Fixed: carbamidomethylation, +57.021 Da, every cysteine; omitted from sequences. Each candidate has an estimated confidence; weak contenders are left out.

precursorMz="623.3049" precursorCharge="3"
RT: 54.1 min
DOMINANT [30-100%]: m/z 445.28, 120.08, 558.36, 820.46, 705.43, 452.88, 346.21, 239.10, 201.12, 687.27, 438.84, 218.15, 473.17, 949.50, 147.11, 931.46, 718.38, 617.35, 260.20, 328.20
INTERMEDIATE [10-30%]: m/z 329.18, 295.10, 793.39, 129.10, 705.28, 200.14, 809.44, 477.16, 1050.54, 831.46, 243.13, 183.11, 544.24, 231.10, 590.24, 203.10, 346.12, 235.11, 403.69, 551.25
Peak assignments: 147.11 is y1, 218.15 is y2, 346.21 is y3, 445.28 is y4, 558.36 is y5, 705.43 is y6, 820.46 is y7, 949.50 is y8, 1050.54 is y9, 705.28 is b6, 129.10 is y1-18, 200.14 is y2-18, 328.20 is y3-18, 329.18 is y3-17, 473.17 is b4-18, 687.27 is b6-18, 201.12 is a2, 203.10 is TE-28 internal, 231.10 is TE internal, 346.12 is TED internal, 477.16 is DM[Oxidation]VD internal, 120.08 is F immonium
Top hit: EVDM[Oxidation]VDITEDFLVQAK
Probability: 99%
Also possible: none
Theoretical neutral mass: 1866.8921 Da | Mass error: +0.4 ppm | Backbone bonds with an ion: 10 of 15 | Order not fixed by the main ion series: E1-D6

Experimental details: The sample material stems from Homo sapiens. Enzymatic digestion was performed using trypsin. Fragmentation = HCD.